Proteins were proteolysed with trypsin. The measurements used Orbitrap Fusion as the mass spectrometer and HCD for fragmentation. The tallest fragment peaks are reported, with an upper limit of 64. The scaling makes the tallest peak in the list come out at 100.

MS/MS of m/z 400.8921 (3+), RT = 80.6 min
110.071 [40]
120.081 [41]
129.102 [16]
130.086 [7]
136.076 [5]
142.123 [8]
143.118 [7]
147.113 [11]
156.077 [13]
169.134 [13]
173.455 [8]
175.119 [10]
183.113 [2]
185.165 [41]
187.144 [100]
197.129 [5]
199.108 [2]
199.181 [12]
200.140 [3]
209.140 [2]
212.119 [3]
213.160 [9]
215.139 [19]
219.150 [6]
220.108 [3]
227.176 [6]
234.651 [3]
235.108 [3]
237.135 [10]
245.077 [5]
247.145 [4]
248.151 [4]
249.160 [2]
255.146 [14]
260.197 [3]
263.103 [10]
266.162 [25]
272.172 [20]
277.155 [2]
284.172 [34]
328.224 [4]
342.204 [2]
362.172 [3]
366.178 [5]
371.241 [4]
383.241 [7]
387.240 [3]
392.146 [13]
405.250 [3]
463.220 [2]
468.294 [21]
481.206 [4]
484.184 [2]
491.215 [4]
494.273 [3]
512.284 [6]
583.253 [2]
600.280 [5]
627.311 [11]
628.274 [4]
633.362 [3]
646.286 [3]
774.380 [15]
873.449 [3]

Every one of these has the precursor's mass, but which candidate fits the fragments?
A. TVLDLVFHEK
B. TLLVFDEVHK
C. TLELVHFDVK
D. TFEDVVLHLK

Candidate B: TLLVFDEVHK. Ion types: b and y; matched: 1 for A, 9 for B, 2 for C and 2 for D.

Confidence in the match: confident
Peak identities:
- 110.071: imm(H)
- 120.081: imm(F)
- 129.102: y1-18
- 130.086: y1-17
- 147.113: y1
- 185.165: int LV-28
- 187.144: a2
- 197.129: b2-18
- 199.181: int LL-28
- 209.140: int VH-28
- 213.160: int LV
- 215.139: b2
- 219.150: int VF-28
- 227.176: int LL
- 235.108: int FD-28
- 237.135: int VH
- 245.077: int DE
- 247.145: int VF
- 263.103: int FD
- 266.162: y2-18
- 284.172: y2
- 328.224: b3
- 362.172: int VFD
- 366.178: int EVH
- 383.241: y3
- 392.146: int FDE
- 481.206: int DEVH
- 491.215: int VFDE
- 494.273: y4-18
- 512.284: y4
- 627.311: y5
- 774.380: y6
- 873.449: y7
Apparently also in the isolation window: KYLLDVPVPR, charge 3, m/z 400.58; its peaks: y1 175.119, y2 272.172, y3 371.241, b3 405.250, y4 468.294, b5 633.362